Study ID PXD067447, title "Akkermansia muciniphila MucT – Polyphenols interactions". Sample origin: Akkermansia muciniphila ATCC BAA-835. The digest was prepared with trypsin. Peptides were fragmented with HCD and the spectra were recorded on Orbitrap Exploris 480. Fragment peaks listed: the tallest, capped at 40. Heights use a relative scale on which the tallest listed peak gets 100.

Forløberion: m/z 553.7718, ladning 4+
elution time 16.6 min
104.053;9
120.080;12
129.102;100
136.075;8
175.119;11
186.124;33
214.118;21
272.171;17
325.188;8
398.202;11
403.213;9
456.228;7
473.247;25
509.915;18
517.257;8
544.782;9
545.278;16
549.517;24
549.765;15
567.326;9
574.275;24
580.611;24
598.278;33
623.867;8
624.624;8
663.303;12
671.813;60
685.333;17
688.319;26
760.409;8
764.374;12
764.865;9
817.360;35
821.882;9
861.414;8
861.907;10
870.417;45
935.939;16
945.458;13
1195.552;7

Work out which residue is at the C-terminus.
R = arginine.

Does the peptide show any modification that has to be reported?
No, nothing to report.

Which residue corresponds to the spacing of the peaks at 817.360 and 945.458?
Spacing 128.098 -> lysine (K), residue mass 128.095.

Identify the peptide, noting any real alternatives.
1. KNVMPDGKFSYKENGNMPR (confidence 99%)

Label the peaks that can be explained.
{"y1": 175.12, "y2": 272.17, "y3": 403.21, "y4": 517.26, "y5": 574.28, "y6": 688.32, "y7": 817.36, "y8": 945.46, "y10": 1195.55, "y10^2": 598.28, "y11^2": 671.81, "y13^2": 764.37, "y13^3": 509.92, "y14^2": 821.88, "y15^2": 870.42, "y15^3": 580.61, "y16^2": 935.94, "b4": 473.25, "b6": 685.33, "y11-NH3^2": 663.30, "y15-H2O^2": 861.41, "y15-NH3^2": 861.91, "b3-NH3": 325.19, "b4-NH3": 456.23, "parent-NH3^4": 549.52, "int(GK)": 186.12, "int(NV)": 214.12, "int(PDGK)": 398.20, "imm M": 104.05, "imm F": 120.08, "imm Y": 136.08, "parent-NH3^4 iso1": 549.77}

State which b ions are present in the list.
b4 and b6.

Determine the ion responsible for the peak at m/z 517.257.
The peak at m/z 517.257 comes from y4, that is, the last 4 residues (NMPR), charge 1+.

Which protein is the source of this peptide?
Terpene cyclase/mutase family protein (Amuc_1123, B2UR64), residues 347 to 365.